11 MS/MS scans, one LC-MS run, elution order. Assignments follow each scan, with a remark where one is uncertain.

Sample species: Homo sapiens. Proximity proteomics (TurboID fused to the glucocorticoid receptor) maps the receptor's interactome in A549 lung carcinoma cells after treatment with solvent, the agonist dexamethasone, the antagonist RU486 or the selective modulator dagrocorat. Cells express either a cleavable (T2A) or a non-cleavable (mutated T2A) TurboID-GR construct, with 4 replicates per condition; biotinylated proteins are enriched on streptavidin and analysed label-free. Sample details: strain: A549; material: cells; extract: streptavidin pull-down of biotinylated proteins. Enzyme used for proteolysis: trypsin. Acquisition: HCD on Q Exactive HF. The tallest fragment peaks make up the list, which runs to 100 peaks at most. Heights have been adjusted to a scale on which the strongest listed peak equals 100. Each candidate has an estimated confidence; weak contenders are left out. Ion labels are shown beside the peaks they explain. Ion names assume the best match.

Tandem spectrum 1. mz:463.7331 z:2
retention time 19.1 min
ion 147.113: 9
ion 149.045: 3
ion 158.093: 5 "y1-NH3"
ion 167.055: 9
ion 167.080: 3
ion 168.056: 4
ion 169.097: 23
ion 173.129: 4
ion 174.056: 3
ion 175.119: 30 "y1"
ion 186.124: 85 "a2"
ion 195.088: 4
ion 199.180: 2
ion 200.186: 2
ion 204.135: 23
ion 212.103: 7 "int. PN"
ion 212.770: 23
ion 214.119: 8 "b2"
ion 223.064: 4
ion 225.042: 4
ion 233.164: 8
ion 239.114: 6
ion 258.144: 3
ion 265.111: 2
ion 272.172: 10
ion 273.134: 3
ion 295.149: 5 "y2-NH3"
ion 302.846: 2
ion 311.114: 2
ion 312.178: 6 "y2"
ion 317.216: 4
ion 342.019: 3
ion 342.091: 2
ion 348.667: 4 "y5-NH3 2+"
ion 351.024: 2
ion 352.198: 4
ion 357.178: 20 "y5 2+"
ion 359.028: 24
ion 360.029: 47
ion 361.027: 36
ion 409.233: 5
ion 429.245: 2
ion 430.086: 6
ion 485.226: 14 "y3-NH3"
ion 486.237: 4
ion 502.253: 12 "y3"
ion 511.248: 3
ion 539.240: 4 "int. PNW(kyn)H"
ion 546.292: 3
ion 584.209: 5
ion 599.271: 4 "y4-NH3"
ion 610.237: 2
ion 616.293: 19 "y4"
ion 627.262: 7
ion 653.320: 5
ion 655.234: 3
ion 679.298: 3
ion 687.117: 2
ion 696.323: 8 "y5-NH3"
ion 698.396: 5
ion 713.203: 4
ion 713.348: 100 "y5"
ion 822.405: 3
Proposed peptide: NVPNW(kyn)HR (0.90)
Precursor error: -0.2 ppm
Share of listed intensity explained: 49%
Protein: GTP-binding nuclear protein Ran (RAN, P62826)
Order not fixed by the main ion series: N1-V2

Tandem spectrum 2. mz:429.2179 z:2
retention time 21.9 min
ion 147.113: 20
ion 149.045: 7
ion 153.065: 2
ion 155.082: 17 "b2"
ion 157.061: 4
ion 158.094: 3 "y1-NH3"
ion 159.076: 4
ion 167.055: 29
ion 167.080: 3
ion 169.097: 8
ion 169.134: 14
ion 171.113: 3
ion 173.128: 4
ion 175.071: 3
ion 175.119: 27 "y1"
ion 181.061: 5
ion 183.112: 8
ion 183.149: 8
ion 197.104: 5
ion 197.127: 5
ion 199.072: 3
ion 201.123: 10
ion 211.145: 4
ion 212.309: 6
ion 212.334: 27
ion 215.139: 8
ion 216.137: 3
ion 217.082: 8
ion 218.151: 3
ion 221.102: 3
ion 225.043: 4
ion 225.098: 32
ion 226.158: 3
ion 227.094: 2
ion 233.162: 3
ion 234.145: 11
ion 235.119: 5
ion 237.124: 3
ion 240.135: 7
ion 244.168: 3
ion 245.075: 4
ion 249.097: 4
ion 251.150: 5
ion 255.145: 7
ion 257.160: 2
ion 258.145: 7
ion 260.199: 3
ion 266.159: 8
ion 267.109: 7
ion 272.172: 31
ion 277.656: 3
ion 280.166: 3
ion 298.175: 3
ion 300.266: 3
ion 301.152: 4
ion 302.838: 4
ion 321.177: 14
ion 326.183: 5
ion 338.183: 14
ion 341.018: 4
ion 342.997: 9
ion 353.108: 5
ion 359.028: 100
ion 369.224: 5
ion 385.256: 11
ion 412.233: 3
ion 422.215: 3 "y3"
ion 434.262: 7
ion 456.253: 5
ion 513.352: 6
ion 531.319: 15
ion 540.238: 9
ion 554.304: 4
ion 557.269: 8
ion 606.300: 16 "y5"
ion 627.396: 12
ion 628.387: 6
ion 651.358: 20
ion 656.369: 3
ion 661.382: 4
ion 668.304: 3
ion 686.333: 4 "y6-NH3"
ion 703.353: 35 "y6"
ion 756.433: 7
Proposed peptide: GPPPSW(kyn)GR (0.40)

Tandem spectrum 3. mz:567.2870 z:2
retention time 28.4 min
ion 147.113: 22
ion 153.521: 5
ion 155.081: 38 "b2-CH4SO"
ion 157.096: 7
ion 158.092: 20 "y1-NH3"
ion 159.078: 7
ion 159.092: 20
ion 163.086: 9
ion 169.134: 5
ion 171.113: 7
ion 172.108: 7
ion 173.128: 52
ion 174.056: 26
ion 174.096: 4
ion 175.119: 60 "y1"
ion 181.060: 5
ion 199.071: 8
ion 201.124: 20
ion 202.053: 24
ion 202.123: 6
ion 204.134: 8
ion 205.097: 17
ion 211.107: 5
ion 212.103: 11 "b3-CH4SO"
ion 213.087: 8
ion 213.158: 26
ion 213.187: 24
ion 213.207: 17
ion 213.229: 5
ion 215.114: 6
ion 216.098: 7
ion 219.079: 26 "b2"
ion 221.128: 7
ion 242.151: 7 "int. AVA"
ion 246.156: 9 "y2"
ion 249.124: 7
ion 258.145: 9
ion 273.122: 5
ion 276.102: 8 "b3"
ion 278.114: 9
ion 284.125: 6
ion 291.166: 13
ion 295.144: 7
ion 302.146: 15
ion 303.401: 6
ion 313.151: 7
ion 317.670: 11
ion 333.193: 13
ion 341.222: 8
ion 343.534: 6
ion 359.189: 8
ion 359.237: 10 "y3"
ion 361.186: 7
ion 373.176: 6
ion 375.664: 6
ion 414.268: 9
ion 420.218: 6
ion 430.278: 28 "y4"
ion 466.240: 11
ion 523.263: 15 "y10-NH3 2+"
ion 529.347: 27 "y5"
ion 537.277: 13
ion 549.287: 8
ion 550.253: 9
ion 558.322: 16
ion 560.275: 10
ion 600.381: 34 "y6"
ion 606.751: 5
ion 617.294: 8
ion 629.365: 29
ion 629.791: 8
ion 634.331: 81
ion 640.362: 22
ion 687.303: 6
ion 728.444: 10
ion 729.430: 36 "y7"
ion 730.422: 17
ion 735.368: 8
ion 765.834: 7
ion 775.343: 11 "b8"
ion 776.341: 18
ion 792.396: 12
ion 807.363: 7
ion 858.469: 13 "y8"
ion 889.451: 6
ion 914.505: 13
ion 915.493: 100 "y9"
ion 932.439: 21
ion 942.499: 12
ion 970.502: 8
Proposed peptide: AM(ox)GEQ(deam)AVALAR (0.99)
Precursor error: +4.2 ppm
Share of listed intensity explained: 34%
Protein: Propionyl-CoA carboxylase alpha chain, mitochondrial (PCCA, P05165)
Order not fixed by the main ion series: A1-M2

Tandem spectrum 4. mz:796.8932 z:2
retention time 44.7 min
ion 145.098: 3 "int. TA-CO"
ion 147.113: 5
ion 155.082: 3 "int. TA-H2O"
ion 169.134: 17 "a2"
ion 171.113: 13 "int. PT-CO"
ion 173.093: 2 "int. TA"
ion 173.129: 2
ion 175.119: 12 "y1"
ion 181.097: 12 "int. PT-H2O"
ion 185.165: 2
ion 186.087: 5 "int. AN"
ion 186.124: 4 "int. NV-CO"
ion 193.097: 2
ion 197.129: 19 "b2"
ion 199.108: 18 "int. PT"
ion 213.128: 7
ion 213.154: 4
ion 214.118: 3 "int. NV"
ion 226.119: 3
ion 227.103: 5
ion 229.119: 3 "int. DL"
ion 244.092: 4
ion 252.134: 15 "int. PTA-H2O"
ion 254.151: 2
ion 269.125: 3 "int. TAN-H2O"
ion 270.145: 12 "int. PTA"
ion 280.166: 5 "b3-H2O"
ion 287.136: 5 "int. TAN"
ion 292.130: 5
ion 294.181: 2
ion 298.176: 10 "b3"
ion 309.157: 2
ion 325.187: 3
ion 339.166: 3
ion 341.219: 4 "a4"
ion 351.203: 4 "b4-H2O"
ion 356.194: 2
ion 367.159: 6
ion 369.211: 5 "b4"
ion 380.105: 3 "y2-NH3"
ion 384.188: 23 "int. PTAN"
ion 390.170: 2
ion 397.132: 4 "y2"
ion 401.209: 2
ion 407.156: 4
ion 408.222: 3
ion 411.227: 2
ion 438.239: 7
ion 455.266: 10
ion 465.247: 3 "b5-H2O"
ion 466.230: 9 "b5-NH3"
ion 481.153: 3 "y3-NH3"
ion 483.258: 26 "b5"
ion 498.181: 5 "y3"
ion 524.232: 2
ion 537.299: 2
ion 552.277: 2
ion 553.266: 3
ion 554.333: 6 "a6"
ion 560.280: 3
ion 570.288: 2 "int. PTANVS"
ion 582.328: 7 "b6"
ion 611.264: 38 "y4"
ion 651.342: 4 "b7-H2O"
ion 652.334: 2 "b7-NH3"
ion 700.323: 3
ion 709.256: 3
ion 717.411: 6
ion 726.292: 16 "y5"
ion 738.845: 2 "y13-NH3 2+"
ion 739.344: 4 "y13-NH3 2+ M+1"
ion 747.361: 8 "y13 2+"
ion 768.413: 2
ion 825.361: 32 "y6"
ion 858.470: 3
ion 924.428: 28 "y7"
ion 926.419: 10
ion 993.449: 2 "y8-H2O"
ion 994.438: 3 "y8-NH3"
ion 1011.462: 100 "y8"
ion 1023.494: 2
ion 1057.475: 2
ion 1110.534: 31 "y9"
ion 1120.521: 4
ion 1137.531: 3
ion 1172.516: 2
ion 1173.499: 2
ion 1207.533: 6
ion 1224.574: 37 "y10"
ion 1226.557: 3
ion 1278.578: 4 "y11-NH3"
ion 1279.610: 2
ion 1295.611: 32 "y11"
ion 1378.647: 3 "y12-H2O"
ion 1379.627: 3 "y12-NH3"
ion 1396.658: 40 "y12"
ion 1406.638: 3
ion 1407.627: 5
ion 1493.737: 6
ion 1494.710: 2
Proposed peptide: VPTANVSVVDLTC(cys)R (0.90)
Precursor error: +1.3 ppm
Share of listed intensity explained: 80%
Protein: Glyceraldehyde-3-phosphate dehydrogenase (GAPDH, P04406)
Order not fixed by the main ion series: none

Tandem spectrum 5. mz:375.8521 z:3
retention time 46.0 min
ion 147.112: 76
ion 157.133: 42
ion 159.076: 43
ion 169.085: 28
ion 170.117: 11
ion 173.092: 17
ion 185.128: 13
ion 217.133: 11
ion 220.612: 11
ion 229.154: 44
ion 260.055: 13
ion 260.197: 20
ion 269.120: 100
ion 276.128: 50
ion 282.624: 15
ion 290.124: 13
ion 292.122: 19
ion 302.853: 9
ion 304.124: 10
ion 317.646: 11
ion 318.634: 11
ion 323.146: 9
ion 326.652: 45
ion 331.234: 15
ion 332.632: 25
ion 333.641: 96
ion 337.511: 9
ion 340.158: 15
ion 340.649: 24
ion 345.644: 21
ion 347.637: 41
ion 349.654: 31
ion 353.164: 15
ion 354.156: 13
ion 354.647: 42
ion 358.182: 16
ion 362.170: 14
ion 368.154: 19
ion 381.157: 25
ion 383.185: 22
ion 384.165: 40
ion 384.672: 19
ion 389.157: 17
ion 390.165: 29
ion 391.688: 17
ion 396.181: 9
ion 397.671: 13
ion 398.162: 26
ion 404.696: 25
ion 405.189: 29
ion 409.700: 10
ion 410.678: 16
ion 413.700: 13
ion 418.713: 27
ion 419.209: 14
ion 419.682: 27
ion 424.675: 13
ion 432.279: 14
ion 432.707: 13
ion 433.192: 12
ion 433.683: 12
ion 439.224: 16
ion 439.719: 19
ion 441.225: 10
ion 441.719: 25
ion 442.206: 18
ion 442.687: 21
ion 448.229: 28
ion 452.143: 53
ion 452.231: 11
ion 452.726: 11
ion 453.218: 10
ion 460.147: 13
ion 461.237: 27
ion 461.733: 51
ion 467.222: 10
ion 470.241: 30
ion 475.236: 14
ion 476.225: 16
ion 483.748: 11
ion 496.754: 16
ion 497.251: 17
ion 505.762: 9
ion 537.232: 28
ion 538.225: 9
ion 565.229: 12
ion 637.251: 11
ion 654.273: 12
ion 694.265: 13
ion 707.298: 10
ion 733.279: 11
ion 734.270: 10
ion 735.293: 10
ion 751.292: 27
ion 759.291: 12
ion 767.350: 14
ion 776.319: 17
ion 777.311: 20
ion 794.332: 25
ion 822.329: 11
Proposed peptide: none found

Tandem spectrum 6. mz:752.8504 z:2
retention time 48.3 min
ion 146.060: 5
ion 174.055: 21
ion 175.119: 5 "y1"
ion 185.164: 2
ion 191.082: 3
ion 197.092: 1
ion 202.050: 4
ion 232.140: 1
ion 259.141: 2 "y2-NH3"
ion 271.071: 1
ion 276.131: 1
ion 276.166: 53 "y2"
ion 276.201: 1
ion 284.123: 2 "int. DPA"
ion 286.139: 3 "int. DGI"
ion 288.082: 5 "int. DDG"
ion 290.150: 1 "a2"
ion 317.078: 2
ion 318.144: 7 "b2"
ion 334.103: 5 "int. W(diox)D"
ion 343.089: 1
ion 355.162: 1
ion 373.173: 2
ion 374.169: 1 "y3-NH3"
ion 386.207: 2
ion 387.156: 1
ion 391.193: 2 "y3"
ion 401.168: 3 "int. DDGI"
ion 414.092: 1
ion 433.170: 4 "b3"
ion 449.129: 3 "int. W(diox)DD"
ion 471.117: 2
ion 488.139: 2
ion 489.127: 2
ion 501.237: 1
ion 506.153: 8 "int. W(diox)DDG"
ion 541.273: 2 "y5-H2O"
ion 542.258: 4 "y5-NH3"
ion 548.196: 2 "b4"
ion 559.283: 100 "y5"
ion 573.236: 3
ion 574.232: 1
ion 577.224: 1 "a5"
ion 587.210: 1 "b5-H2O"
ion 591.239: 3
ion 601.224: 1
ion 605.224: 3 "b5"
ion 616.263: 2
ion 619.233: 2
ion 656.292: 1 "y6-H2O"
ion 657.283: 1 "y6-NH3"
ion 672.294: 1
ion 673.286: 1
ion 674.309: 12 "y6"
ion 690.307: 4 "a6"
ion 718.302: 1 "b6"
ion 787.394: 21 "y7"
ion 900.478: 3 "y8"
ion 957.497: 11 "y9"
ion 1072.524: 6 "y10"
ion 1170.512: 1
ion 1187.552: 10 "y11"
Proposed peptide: VW(diox)DDGIIDPADTR (0.90)
Precursor error: +1.4 ppm
Share of listed intensity explained: 79%
Protein: Methylcrotonoyl-CoA carboxylase beta chain, mitochondrial (MCCC2, Q9HCC0)
Order not fixed by the main ion series: V1-W2, P9-A10

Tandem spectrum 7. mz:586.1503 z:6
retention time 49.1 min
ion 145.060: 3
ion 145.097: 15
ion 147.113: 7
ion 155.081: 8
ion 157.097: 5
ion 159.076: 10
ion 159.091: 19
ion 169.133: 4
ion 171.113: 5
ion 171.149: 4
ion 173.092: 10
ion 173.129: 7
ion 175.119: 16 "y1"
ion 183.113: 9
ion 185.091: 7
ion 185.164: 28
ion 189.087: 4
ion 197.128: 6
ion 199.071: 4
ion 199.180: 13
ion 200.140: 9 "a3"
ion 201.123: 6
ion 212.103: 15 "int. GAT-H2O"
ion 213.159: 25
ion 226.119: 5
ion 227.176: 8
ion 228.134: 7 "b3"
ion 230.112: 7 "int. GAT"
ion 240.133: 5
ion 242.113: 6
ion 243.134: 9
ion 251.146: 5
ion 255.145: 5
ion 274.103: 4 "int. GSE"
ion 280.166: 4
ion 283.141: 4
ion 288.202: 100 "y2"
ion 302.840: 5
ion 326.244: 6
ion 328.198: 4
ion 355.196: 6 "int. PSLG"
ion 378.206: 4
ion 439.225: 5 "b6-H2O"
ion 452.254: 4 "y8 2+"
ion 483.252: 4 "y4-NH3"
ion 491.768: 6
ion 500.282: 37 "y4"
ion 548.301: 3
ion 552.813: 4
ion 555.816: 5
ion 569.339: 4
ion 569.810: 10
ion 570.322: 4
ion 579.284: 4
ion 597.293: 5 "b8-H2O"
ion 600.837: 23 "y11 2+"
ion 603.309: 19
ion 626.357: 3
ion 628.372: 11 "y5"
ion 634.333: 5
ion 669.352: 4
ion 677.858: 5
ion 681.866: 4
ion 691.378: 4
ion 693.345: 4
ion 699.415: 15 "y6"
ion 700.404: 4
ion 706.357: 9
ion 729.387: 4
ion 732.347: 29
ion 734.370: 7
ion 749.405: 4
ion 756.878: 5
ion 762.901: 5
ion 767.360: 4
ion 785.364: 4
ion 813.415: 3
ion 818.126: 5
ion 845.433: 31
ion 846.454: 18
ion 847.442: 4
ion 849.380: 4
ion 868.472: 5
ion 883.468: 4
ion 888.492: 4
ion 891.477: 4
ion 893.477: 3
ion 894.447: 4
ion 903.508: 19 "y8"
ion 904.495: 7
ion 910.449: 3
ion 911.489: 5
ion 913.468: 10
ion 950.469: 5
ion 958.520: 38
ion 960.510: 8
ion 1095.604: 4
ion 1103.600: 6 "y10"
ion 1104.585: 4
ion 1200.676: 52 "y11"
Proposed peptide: GGLGATASATGSEGVNLHRPQVHIPSLGFAKPDLR at M+1 (0.85)
Share of listed intensity explained: 36%
Protein: Protein AHNAK2 (AHNAK2, Q8IVF2)
Order not fixed by the main ion series: G1-L3, G4-I24, S26-L27, G28-F29, P32-D33

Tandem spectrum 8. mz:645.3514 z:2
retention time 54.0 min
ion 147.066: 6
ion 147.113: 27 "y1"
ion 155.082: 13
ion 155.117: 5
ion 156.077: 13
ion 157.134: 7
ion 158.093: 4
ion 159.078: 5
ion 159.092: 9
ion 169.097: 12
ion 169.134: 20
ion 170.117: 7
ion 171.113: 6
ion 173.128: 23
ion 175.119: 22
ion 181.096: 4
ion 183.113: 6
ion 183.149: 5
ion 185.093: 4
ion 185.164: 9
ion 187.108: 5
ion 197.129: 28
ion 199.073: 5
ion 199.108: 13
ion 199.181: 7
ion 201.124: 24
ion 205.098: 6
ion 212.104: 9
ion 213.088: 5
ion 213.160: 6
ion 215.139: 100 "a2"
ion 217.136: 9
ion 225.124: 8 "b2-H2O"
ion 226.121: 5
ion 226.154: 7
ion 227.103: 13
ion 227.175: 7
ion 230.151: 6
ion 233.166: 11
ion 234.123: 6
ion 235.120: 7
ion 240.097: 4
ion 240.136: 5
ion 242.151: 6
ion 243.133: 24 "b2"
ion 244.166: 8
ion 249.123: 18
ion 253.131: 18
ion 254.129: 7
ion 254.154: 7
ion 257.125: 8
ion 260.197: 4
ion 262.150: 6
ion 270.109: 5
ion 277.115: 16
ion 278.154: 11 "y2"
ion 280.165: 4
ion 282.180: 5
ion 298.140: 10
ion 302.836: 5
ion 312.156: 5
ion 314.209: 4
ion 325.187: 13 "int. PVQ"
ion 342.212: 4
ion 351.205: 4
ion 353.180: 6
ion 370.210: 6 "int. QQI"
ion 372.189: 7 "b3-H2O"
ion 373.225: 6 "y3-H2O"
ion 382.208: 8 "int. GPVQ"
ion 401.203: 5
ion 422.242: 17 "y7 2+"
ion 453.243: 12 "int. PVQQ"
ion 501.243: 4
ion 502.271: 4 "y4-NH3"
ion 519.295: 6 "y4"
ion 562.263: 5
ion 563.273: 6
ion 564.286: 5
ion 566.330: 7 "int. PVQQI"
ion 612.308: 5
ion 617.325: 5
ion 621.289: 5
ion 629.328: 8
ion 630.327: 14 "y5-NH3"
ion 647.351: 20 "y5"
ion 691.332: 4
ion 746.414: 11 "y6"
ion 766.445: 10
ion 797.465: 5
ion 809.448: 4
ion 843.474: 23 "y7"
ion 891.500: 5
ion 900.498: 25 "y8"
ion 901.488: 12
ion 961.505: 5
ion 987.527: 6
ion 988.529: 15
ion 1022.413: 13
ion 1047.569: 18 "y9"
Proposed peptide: EIFGPVQQIMK (0.99)
Precursor error: +2.6 ppm
Share of listed intensity explained: 36%
Protein: Aldehyde dehydrogenase 1A1 (ALDH1A1, P00352)
Order not fixed by the main ion series: E1-I2, Q8-I9

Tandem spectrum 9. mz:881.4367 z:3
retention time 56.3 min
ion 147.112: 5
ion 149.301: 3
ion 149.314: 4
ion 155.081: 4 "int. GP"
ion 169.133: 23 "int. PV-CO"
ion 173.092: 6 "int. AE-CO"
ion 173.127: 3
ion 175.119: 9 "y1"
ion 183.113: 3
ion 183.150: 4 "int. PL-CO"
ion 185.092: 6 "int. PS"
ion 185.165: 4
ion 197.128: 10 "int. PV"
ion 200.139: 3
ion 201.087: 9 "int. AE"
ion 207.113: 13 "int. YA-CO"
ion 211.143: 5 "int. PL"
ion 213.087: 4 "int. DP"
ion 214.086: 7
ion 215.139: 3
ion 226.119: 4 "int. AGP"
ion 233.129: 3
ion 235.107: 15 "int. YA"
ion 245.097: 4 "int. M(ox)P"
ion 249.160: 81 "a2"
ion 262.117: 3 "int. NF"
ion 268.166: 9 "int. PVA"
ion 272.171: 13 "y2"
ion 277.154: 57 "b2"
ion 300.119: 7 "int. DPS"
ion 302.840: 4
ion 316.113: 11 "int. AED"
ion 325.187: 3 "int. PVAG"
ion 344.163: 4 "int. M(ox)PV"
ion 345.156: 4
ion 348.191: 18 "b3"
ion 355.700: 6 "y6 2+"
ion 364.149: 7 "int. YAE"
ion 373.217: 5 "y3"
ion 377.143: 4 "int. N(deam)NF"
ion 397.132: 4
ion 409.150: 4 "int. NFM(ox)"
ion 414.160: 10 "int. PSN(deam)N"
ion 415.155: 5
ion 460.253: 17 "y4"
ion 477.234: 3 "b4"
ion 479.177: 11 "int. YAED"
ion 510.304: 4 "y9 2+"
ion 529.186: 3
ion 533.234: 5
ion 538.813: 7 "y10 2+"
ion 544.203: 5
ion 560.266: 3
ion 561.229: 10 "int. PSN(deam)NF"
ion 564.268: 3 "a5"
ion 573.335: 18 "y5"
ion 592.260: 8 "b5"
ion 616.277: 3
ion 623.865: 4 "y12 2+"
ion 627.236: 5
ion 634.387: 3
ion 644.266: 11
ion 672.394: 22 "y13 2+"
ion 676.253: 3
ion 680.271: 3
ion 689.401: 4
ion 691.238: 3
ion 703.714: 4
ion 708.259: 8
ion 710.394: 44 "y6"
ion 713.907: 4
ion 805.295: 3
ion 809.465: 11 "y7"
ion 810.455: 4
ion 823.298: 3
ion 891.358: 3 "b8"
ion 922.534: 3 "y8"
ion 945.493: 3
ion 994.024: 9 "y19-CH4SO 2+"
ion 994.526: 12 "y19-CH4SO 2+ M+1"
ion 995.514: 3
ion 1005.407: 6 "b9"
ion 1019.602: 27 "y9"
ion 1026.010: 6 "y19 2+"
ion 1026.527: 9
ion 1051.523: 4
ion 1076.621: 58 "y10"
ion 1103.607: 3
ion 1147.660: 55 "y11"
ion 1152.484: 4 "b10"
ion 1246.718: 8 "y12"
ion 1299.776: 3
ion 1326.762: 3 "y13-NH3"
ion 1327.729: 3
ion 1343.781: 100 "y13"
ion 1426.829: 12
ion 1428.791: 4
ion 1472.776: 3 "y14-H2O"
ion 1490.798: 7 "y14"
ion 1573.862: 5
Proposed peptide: IYAEDPSN(deam)NFM(ox)PVAGPLVHLSTPR (0.55); alternatively IYAEDPSNN(deam)FM(ox)PVAGPLVHLSTPR (0.40)
Protein: Methylcrotonoyl-CoA carboxylase subunit alpha, mitochondrial (MCCC1, Q96RQ3)

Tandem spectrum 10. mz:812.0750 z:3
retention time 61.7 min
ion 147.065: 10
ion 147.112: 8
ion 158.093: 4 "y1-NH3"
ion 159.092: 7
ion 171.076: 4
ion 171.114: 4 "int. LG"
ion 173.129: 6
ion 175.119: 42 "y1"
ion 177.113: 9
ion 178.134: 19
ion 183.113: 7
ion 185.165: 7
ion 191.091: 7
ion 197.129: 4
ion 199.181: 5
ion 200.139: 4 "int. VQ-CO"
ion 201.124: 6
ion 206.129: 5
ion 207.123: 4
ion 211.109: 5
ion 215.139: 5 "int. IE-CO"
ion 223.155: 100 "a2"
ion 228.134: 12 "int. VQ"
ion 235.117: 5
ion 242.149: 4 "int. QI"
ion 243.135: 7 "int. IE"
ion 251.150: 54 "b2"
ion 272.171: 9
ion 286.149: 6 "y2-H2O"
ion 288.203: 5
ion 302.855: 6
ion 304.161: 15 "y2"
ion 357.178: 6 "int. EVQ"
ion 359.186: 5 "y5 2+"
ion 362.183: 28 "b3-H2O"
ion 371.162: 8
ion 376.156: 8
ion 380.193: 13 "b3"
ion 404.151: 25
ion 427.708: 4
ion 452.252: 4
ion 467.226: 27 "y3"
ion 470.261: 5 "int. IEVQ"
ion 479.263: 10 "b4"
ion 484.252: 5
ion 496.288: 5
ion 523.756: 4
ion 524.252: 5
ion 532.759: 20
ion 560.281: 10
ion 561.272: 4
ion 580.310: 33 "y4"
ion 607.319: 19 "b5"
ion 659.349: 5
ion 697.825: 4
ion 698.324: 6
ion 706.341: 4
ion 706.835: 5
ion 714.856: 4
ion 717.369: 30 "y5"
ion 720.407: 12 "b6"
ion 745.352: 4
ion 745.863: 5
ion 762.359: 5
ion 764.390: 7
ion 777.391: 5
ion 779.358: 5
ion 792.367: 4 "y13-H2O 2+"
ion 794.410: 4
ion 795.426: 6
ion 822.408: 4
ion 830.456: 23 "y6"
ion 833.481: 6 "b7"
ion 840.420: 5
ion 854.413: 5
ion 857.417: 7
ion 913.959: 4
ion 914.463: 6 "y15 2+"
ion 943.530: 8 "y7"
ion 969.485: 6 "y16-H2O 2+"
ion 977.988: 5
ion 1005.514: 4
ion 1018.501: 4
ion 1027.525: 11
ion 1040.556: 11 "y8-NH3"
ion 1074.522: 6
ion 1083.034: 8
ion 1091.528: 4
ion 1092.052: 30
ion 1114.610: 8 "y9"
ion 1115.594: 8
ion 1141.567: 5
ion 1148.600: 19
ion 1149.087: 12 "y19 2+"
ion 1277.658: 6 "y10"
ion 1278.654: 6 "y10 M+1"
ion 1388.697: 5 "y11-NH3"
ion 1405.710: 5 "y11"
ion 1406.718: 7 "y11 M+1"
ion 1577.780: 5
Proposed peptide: HIEVQILGDQYGNILHLYER, carrying an aluminium ion in place of three protons (+23.958 Da) at an undetermined site (0.90)
Protein: Pyruvate carboxylase, mitochondrial (PC, P11498)

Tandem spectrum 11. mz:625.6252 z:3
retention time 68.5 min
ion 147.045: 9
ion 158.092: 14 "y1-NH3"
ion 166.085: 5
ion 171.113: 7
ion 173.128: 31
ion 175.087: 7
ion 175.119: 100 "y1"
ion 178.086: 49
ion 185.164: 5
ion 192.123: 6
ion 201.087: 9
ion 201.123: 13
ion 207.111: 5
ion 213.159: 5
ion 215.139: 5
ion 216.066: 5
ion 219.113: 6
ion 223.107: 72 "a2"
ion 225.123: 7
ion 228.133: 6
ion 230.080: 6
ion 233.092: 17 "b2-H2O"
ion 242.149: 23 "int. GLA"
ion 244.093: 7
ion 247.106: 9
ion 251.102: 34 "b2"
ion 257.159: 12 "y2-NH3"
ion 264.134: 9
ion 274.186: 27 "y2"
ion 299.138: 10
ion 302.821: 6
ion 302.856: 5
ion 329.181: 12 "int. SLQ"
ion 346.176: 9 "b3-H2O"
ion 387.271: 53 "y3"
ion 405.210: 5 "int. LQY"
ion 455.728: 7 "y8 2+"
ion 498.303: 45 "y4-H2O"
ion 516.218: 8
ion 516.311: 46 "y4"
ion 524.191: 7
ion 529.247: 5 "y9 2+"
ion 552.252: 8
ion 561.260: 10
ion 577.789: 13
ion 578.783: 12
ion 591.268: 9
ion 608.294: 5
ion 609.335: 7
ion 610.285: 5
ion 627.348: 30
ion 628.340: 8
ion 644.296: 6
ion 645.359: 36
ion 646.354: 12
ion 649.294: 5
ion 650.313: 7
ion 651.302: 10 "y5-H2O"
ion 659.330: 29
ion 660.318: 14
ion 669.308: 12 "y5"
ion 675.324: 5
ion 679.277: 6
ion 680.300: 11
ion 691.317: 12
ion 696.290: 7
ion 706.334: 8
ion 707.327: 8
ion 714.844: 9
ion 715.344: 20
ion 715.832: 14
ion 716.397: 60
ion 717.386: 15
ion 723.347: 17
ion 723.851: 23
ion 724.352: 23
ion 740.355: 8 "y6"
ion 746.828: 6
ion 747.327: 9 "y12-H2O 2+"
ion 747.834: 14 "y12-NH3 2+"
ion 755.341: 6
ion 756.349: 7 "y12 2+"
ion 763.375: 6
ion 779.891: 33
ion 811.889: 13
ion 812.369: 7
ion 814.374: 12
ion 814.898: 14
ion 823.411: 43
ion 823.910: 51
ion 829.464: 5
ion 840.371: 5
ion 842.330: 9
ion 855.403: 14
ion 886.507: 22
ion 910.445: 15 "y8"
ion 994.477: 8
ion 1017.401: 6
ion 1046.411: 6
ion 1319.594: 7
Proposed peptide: YSLQYYM(ox)GLAEELVR plus an aluminium ion in place of three protons (+23.958 Da), site not determined (0.90)
Protein: Pyruvate carboxylase, mitochondrial (PC, P11498)